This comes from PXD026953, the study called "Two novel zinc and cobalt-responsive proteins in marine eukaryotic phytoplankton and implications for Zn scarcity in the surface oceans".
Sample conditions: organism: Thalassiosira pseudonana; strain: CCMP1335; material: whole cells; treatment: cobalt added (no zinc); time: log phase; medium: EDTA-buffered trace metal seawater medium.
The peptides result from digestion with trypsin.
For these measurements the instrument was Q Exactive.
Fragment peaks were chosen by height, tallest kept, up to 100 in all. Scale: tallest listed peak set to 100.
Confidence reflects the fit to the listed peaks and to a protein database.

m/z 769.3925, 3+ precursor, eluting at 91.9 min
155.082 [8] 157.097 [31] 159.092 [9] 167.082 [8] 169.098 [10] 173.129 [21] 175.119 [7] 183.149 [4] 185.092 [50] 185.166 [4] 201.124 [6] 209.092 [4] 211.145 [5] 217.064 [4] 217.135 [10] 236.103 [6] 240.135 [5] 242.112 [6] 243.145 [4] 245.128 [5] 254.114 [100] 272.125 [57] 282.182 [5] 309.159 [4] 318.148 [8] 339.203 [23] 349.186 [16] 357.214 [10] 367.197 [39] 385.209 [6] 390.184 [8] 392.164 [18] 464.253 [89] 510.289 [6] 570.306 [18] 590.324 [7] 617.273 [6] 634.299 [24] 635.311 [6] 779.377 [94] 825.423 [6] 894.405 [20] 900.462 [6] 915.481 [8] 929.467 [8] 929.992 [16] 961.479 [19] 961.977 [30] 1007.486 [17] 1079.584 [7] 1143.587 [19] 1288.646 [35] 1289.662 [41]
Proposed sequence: SPSLPFM(ox)NKPALLDPSMPGYK, probable, 90%
PTMs: oxidation on M7
Calculated mass: 2305.1487 Da
Intensity explained: 77%
Bonds covered: 9 of 20
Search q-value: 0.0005
Protein: Fucoxanthin chl a/c light-harvesting protein (Lhcr7, B8BYV4)
Observed mass: 2305.156 Da
Order not fixed by the main ion series: S1-P2, P5-K9, P10-L12, P15-M17, G19-K21
What each peak is: 155.082 (internal PG) | 157.097 (a2) | 167.082 (b2-H2O) | 169.098 (internal PA) | 173.129 (internal SL-CO) | 183.149 (internal LP-CO) | 185.092 (b2) | 201.124 (internal SL) | 211.145 (internal LP) | 217.135 (internal PF-CO) | 243.145 (internal NK) | 245.128 (internal PF) | 254.114 (b3-H2O) | 272.125 (b3) | 282.182 (internal PAL) | 318.148 (internal PGY) | 349.186 (y3-H2O) | 357.214 (a4) | 367.197 (y3) | 385.209 (b4) | 390.184 (internal M(ox)NK) | 392.164 (internal PFM(ox)) | 464.253 (y4) | 510.289 (internal PALLD) | 634.299 (internal PFM(ox)NK) | 779.377 (y7) | 894.405 (y8) | 961.479 (y17^2) | 961.977 (b18-NH3^2) | 1007.486 (y9) | 1288.646 (y12)